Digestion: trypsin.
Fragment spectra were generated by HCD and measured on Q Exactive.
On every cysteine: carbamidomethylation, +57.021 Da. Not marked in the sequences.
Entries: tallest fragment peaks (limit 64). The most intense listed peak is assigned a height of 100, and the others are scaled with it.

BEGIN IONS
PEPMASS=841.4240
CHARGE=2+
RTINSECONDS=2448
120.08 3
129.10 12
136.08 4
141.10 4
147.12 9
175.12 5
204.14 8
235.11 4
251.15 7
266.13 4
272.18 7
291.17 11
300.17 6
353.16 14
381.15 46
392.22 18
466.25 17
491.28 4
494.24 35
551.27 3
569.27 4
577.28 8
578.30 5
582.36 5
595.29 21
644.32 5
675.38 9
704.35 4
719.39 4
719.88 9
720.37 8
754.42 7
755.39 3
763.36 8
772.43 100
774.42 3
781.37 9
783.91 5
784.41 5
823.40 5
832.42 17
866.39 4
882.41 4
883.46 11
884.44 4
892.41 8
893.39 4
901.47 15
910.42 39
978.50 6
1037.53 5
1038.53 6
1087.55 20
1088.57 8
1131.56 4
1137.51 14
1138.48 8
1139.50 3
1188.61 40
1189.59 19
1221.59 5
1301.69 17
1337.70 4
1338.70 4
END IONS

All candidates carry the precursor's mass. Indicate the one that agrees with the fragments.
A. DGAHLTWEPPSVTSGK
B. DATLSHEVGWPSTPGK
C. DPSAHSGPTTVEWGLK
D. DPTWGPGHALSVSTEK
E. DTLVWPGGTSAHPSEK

A
Match counts for b and y ions: 19 for A, 4 for B, 2 for C, 2 for D and 2 for E.

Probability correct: 99%
Fragment matches: 772.43 (y8) | 381.15 (b4) | 1188.61 (y11) | 910.42 (b8) | 494.24 (b5) | 595.29 (b6) | 1087.55 (y10) | 392.22 (y4) | 1301.69 (y12) | 832.42 (precursor-H2O^2) | 466.25 (a5) | 901.47 (y9) | 129.10 (y1-H2O) | 883.46 (y9-H2O) | 291.17 (y3) | 719.88 (y13^2) | 781.37 (b7) | 675.38 (y7) | 147.12 (y1) | 763.36 (b7-H2O) | 892.41 (b8-H2O) | 577.28 (b6-H2O) | 204.14 (y2) | 754.42 (y8-H2O) | 251.15 (int HL) | 784.41 (y15^2 13C) | 783.91 (y15^2) | 266.13 (int GAH) | 491.28 (y5) | 884.44 (y9-NH3) | 755.39 (y14^2)